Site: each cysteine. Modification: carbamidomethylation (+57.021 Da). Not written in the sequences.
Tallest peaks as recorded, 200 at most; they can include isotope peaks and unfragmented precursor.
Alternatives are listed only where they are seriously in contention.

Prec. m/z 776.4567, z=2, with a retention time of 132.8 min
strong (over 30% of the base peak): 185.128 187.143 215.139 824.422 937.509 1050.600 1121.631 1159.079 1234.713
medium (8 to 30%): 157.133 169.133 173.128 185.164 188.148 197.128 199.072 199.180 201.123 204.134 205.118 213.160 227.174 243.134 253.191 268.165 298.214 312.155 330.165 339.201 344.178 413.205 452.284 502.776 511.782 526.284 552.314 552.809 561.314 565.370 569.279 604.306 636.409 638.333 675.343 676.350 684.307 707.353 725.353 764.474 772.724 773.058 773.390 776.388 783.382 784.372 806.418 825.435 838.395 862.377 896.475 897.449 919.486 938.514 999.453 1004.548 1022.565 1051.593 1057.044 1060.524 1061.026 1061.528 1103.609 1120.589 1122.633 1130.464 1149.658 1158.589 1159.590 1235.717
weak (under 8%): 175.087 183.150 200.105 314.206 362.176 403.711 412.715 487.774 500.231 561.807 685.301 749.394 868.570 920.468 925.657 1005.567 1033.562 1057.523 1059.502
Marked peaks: {"157.133": "a2", "185.128": "b2", "200.105": "internal AGA", "205.118": "y2", "268.165": "internal IPG", "298.214": "b3", "339.201": "internal AIPG", "452.284": "b5", "565.370": "b6", "636.409": "b7", "764.474": "b9", "1004.548": "b12-H2O", "1022.565": "b12", "1103.609": "b13-H2O", "1121.631": "b13", "1122.633": "b13 M+1", "1234.713": "b14", "1235.717": "b14 M+1"}
Peptide: IAIPGLAGAGNSVLLVS
Estimated probability: 99%
Modifications: none
Formula: C70H122N18O21
Error: -2.8 ppm
Termini: one end was not made by the enzyme

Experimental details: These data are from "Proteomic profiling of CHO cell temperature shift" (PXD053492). The sample is from Cricetulus griseus. Sample conditions: strain: CHO-K1 (monoclonal antibody producing); material: cells; medium: SFM-II; treatment: 37 °C (no shift). Cleaved with trypsin. Data were collected with HCD fragmentation on Orbitrap Eclipse.